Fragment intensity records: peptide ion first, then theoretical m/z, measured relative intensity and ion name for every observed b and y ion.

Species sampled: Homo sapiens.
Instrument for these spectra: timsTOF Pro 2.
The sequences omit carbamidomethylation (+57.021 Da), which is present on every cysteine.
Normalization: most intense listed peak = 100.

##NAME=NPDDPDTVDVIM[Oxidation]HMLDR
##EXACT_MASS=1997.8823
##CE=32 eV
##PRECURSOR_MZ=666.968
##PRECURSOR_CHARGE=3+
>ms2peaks
• 573.276 [100%] <y9++>
• 671.329 [67%] <y5>
• 1345.660 [60%] <y11>
• 673.334 [58%] <y11++>
• 730.847 [55%] <y12++>
• 779.374 [50%] <y13++>
• 931.449 [42%] <y7>
• 894.401 [27%] <y15++>
• 818.365 [23%] <y6>
• 442.157 [9%] <b4>

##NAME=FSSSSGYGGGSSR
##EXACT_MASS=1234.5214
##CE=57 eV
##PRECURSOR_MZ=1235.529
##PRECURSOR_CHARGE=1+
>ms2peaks
• 914.396 [100%] <y10>
• 409.172 [88%] <b4>
• 683.311 [51%] <y7>
• 887.353 [45%] <b10>
• 773.310 [42%] <b8>
• 1061.417 [42%] <b12>
• 716.289 [38%] <b7>
• 827.364 [35%] <y9>
• 1001.428 [26%] <y11>
• 553.225 [21%] <b6>
• 974.385 [11%] <b11>

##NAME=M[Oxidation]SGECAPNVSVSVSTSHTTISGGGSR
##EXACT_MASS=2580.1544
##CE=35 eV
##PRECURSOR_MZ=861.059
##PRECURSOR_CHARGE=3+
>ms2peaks
• 1174.051 [100%] <y24++>
• 1001.003 [64%] <y21++>
• 1081.019 [52%] <y22++>
• 652.207 [46%] <b6>
• 965.485 [44%] <y20++>
• 810.403 [43%] <y17++>
• 734.379 [42%] <y8>
• 835.427 [41%] <y9>
• 520.247 [36%] <y6>
• 633.331 [34%] <y7>
• 859.937 [34%] <y18++>
• 292.096 [32%] <b3>
• 749.259 [32%] <b7>
• 962.371 [30%] <b9>
• 1346.666 [30%] <y14>
• 581.169 [29%] <b5>
• 972.486 [29%] <y10>
• 624.302 [24%] <y13++>
• 421.139 [15%] <b4>
• 1160.565 [14%] <y12>
• 863.302 [7%] <b8>

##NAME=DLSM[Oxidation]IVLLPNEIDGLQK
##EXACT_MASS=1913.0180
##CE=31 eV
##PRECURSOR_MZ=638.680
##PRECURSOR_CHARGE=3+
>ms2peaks
• 576.270 [100%] <b5>
• 1013.526 [93%] <y9>
• 507.267 [90%] <y9++>
• 788.422 [85%] <b7>
• 673.388 [73%] <y6>
• 802.430 [71%] <y7>
• 463.186 [54%] <b4>

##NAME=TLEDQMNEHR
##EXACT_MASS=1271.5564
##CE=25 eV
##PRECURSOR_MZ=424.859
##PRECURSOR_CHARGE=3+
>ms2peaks
• 529.720 [100%] <y8++>
• 686.304 [82%] <y5>
• 407.685 [77%] <y6++>
• 312.178 [76%] <y2>
• 555.263 [75%] <y4>
• 465.198 [71%] <y7++>
• 441.220 [44%] <y3>
• 586.262 [43%] <y9++>
• 1058.432 [42%] <y8>
• 814.362 [39%] <y6>
• 929.389 [36%] <y7>

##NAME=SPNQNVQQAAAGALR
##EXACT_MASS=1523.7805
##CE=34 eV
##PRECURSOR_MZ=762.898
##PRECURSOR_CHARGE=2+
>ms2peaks
• 885.490 [100%] <y9>
• 1166.555 [85%] <b12>
• 487.299 [79%] <y5>
• 427.194 [75%] <b4>
• 757.432 [71%] <y8>
• 288.203 [70%] <y2>
• 541.237 [68%] <b5>
• 984.559 [66%] <y10>
• 416.262 [64%] <y4>
• 967.459 [61%] <b9>
• 1109.533 [58%] <b11>
• 896.422 [50%] <b8>
• 1350.676 [48%] <b14>
• 1098.601 [46%] <y11>
• 558.336 [45%] <y6>
• 640.305 [35%] <b6>
• 768.363 [35%] <b7>
• 1038.496 [30%] <b10>
• 1226.660 [29%] <y12>
• 629.373 [24%] <y7>

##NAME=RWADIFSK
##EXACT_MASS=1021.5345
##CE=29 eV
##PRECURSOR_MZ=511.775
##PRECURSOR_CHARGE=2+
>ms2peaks
• 529.252 [100%] <b4>
• 789.404 [95%] <b6>
• 642.336 [84%] <b5>
• 494.297 [77%] <y4>
• 414.225 [61%] <b3>
• 381.213 [42%] <y3>
• 876.436 [40%] <b7>
• 866.441 [32%] <y7>
• 343.188 [24%] <b2>

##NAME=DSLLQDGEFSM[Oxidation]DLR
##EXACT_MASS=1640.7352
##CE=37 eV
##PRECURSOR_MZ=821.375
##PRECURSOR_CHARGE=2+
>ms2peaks
• 1005.452 [100%] <b9>
• 970.430 [82%] <y8>
• 316.150 [78%] <b3>
• 429.234 [66%] <b4>
• 858.384 [66%] <b8>
• 1085.457 [66%] <y9>
• 550.265 [50%] <y4>
• 913.408 [40%] <y7>
• 729.341 [29%] <b7>
• 1213.515 [24%] <y10>
• 557.293 [23%] <b5>
• 784.366 [18%] <y6>
• 672.320 [10%] <b6>

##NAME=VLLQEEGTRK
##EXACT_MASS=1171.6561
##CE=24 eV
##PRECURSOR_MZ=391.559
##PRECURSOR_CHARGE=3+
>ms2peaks
• 719.368 [100%] <y6>
• 847.427 [82%] <y7>
• 461.283 [43%] <y4>
• 480.759 [40%] <y8++>
• 590.326 [35%] <y5>
• 424.217 [19%] <y7++>
• 537.301 [17%] <y9++>
• 326.244 [12%] <b3>
• 404.262 [12%] <y3>
• 960.511 [8%] <y8>